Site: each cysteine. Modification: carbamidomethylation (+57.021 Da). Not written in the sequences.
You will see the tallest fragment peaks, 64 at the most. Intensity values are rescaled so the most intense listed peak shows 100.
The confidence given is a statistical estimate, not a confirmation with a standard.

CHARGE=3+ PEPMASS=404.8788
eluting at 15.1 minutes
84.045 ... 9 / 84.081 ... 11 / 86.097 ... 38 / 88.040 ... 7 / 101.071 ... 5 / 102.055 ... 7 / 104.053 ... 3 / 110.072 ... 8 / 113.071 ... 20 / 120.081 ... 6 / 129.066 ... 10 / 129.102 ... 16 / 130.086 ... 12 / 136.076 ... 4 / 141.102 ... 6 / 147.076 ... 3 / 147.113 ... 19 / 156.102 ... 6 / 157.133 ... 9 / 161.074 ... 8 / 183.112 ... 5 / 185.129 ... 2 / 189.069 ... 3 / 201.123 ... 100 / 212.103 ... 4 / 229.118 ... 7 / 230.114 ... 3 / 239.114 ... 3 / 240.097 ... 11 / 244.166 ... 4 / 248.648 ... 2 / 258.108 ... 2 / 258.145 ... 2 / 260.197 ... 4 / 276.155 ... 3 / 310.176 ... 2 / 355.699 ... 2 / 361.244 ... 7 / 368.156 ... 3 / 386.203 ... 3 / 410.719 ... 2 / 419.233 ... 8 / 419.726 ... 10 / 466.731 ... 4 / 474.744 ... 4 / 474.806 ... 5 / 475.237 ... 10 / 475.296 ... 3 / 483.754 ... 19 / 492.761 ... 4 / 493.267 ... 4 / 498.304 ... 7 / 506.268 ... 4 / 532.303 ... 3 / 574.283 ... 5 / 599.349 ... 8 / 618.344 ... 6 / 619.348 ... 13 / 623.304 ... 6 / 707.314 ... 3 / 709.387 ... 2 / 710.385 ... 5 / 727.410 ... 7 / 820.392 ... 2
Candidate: DIEQQTHTLK [confident, 99%]
Mods: none
Molecular formula: C51H85N15O19
Calculated monoisotopic mass: 1211.6146 Da
Precursor mass error: -0.0 ppm
Backbone bonds with an ion: 7 of 9
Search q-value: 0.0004
Source protein: L-gulonate 3-dehydrogenase (NEZAVI_LOCUS15592, A0A9P0MY15)
Species: Nezara viridula
Measured neutral mass: 1211.615 Da
Fragment assignments:
84.045,imm E-H2O
84.081,imm K-NH3
86.097,imm L/I
88.040,a1
101.071,imm Q
102.055,imm E
110.072,imm H
129.102,y1-H2O
130.086,y1-NH3
147.113,y1
201.123,a2
212.103,internal-QT-H2O
229.118,b2
230.114,internal-QT
239.114,internal-TH
240.097,internal-EQ-H2O
258.108,internal-EQ
260.197,y2
355.699,y6-NH3++
361.244,y3
419.233,y7-H2O++
419.726,y7-NH3++
483.754,y8-H2O++
492.761,y8++
493.267,y8++ isotope
498.304,y4
599.349,y5
710.385,y6-NH3
727.410,y6

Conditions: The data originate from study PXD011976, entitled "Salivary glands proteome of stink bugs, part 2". The sample derives from Nezara viridula. The sample: material: salivary glands; sex and stage: mature female; extract: soluble protein extract, trypsin digest. The peptides result from digestion with trypsin. The data come from Q Exactive Plus.